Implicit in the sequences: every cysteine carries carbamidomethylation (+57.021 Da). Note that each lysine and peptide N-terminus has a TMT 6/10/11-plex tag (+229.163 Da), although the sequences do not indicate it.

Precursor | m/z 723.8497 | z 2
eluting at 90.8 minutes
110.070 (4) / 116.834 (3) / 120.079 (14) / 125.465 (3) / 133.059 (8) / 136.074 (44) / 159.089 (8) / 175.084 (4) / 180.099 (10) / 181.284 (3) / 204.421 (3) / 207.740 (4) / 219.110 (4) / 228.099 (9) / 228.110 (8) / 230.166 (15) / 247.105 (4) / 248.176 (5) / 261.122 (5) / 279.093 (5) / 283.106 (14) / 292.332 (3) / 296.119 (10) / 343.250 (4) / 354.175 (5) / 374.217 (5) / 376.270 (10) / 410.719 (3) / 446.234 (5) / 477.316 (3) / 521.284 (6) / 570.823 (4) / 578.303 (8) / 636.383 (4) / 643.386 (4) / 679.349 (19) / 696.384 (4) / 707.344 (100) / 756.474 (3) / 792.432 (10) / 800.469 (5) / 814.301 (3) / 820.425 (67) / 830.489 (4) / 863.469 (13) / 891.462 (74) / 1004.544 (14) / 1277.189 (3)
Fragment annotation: 133.059 (y1 +N), 296.119 (y2 +Y), 374.217 (b2 +GS), 521.284 (b3 +F), 578.303 (b4 +G), 707.344 (b5 +E), 820.425 (b6 +L), 891.462 (b7 +A), 1004.544 (b8 +L), 279.093 (y2-NH3), 679.349 (a5), 792.432 (a6), 863.469 (a7), 261.122 (int LM[+15.9949]), 120.079 (Imm-F), 136.074 (Imm-Y), 230.166 (cleaved tag)
Suggested sequence: GSFGELALM[+15.9949]YN (99%)
Modifications: oxidation on M9
Elemental formula: C62[13C]4H100N13[15N]O20S
Mass error: -14.9 ppm
Intensity explained: 73%
Backbone bonds with an ion: 9 of 10
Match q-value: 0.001
Observed mass: 1445.685 Da
Order not shown by the fragments: G1-S2

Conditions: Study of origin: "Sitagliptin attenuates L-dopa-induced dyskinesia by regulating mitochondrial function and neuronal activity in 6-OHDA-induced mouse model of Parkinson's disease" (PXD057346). The sample analysed here came from Mus musculus. Experimental condition: run type: fraction series; material: striatum; mixed conditions: vehicle + L-dopa and sitagliptin + L-dopa; fraction: fraction 03. Proteins were cut into peptides with trypsin. Peptides were fragmented with HCD and the spectra were recorded on Orbitrap Exploris 240.